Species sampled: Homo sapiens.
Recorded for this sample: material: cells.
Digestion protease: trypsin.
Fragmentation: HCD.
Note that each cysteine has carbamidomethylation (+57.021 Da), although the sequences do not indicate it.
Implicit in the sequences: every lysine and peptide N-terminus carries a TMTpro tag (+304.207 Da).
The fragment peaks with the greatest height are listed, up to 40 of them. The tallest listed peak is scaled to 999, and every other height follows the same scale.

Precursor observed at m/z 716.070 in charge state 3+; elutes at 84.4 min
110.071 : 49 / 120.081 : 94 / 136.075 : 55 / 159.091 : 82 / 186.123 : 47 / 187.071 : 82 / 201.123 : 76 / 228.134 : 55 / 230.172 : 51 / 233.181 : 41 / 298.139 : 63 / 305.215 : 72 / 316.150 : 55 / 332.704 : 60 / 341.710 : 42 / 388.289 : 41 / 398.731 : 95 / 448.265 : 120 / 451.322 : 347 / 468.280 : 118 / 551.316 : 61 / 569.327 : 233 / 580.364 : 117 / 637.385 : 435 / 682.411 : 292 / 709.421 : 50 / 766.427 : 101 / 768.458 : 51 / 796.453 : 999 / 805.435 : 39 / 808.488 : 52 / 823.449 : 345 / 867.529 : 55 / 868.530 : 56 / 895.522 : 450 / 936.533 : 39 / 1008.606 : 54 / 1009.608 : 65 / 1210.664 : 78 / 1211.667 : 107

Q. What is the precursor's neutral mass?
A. From (m/z − 1.00728) × 3 we get 2145.188 Da.

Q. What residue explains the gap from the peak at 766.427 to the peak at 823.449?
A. For a gap of 57.022, the match is glycine (G), with residue mass 57.021.

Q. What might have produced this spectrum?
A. YTLNVLSDLGEGEK
ID confidence: confident, 99%

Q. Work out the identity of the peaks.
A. {"451.322": "y1", "580.364": "y2", "637.385": "y3", "766.427": "y4", "823.449": "y5", "936.533": "y6", "468.280": "b1", "569.327": "b2", "682.411": "b3", "796.453": "b4", "895.522": "b5", "1008.606": "b6", "1210.664": "b8", "805.435": "y5-H2O", "551.316": "b2-H2O", "768.458": "a4", "867.529": "a5", "187.071": "internal GE", "201.123": "internal LS", "228.134": "internal LN", "298.139": "internal LSD-H2O", "316.150": "internal LSD", "136.075": "imm. Y", "305.215": "whole tag", "868.530": "a5+i", "1009.608": "b6+i", "1211.667": "b8+i"}

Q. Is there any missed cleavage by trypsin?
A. Zero.

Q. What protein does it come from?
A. Plastin-1 (PLS1, Q14651), residues 503 to 516.